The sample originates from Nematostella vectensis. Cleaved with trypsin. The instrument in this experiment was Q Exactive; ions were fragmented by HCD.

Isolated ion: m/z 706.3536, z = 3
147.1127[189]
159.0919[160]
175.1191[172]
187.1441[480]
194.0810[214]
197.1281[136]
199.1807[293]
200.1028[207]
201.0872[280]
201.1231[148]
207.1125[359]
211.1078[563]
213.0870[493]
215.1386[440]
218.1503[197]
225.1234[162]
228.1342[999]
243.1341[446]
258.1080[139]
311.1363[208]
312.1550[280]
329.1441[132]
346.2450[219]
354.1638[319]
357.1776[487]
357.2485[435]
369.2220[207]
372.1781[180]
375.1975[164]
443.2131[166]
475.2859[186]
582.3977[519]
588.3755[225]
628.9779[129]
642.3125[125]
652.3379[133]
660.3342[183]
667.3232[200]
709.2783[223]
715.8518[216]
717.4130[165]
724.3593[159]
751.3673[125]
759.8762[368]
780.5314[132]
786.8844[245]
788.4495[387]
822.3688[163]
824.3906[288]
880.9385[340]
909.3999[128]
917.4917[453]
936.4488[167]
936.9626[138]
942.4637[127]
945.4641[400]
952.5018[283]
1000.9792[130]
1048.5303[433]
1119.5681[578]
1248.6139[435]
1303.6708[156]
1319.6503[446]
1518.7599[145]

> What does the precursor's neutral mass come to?
By the relation M = (m/z − 1.00728) × 3, M is 2116.039 Da.

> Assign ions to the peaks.
147.1127	y1
200.1028	internal-AQ
201.0872	internal-EA
201.1231	y2-NH3
211.1078	b2-NH3
215.1386	internal-EL-CO
218.1503	y2
225.1234	internal-EL-H2O
228.1342	b2
243.1341	internal-EL
258.1080	internal-QE
311.1363	internal-EAQ-H2O
329.1441	internal-EAQ
346.2450	y3
354.1638	internal-ELE-H2O
357.1776	b3
372.1781	internal-ELE
443.2131	internal-ELEA
475.2859	y4
588.3755	y5
652.3379	b6-H2O
660.3342	y12++
715.8518	y13-NH3++
717.4130	y6
724.3593	y13++
751.3673	y14-NH3++
759.8762	y14++
788.4495	y7
824.3906	y15++
880.9385	y16++
917.4917	y8
936.4488	y17-H2O++
945.4641	y17++
1000.9792	y18-NH3++
1048.5303	y9
1119.5681	y10
1248.6139	y11
1319.6503	y12
1518.7599	y14

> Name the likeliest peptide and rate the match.
- VQELEAQAEAMEAELEKAK (99%)

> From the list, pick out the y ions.
y1, y2, y3, y4, y5, y6, y7, y8, y9, y10, y11, y12, y13, y14, y15, y16 and y17.